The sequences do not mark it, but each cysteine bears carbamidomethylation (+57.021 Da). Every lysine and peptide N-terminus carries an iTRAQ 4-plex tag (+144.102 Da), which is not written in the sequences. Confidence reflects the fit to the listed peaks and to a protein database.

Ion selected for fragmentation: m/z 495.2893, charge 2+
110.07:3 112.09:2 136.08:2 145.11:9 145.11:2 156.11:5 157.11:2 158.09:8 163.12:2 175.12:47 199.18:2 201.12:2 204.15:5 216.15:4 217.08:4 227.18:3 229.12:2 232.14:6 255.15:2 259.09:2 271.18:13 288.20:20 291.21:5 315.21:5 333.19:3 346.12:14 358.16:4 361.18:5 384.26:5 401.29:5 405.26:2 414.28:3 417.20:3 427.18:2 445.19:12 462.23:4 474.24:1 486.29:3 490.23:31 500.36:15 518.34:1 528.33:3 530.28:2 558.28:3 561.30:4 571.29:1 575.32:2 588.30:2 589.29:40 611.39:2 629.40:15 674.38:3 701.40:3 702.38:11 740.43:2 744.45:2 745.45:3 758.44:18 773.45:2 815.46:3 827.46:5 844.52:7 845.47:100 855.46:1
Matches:
1. SEEVILR, probability 70%
2. SEEVIIR, probability 30%
The sequence fits with Ile and with Leu.
Neutral mass: 988.564 Da
Peak assignments (best match): {"imm(R-NH3)": 112.09, "intact tag": 145.11, "y1-H2O": 157.11, "y1-NH3": 158.09, "y1": 175.12, "IL-CO internal": 199.18, "EV-CO internal": 201.12, "a1": 204.15, "IL internal": 227.18, "EV internal": 229.12, "b1": 232.14, "EE internal": 259.09, "y2-NH3": 271.18, "y2": 288.20, "a2": 333.19, "EEV internal": 358.16, "b2": 361.18, "y3-NH3": 384.26, "y3": 401.29, "a3": 462.23, "prec-H2O^2": 486.29, "b3": 490.23, "y4": 500.36, "a4": 561.30, "b4-H2O": 571.29, "b4": 589.29, "y5-H2O": 611.39, "y5": 629.40, "a5": 674.38, "b5": 702.38, "y6-H2O": 740.43, "y6": 758.44, "b6": 815.46}

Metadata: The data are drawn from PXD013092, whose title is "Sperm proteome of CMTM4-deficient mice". Taxonomy: Mus musculus. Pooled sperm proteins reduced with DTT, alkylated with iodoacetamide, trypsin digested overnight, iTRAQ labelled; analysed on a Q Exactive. Conditions of this sample: material: sperm; itraq mix: Cmtm4 knockout and wild type. Digestion protease: trypsin. The instrument in this experiment was Q Exactive.